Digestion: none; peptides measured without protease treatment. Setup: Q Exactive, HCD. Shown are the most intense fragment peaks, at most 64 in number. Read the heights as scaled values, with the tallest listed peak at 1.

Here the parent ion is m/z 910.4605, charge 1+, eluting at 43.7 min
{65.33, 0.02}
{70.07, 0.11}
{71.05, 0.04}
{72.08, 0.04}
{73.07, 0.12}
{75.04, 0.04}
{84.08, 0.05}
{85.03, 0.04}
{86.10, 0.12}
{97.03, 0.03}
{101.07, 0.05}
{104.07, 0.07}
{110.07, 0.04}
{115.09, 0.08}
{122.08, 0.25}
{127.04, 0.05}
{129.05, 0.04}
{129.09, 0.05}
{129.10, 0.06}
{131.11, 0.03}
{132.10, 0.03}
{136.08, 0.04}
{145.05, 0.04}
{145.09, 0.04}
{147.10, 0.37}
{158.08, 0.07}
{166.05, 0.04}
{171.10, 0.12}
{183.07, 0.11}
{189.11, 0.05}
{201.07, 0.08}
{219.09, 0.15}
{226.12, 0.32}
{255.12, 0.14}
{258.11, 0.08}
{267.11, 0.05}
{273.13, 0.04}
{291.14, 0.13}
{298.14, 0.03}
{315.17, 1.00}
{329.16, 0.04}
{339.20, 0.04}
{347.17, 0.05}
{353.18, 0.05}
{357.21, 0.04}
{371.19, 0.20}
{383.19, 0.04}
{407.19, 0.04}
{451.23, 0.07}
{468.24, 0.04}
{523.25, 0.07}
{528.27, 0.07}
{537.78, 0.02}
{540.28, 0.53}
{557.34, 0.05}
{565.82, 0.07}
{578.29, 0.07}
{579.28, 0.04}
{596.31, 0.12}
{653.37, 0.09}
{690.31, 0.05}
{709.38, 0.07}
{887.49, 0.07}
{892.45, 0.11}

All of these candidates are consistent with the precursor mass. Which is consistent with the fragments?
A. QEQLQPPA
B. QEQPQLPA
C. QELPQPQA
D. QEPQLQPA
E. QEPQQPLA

Pick C, QELPQPQA.

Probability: 99%
Peak assignments:
70.07,immonium P
86.10,immonium L/I
101.07,a1
226.12,int. PQ
258.11,b2
315.17,y3
339.20,int. LPQ
371.19,b3
451.23,int. PQPQ
468.24,b4
523.25,y5-NH3
540.28,y5
578.29,b5-H2O
579.28,b5-NH3
596.31,b5
653.37,y6
892.45,precursor-H2O